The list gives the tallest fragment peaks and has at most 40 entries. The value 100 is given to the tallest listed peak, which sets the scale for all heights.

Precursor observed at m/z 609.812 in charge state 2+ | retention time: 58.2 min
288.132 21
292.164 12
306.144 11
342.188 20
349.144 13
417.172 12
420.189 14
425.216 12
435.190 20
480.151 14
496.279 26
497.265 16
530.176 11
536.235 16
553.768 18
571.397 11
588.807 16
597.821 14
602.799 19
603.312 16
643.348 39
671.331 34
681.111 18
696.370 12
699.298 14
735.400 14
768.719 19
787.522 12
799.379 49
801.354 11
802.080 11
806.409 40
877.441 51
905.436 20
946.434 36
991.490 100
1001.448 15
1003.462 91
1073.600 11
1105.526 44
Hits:
1) NLNAYFVYSK (confidence 0.99)
Formula: C58H83N13O16; Calculated mass: 1217.6081 Da
Fragment ions:
- y4, 496.279
- y5, 643.348
- y6, 806.409
- y7, 877.441
- y8, 991.490

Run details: The sample material stems from Flavobacterium johnsoniae. Sample conditions: medium: CYE medium. Proteins were subjected to digestion with trypsin. Spectra from timsTOF Pro.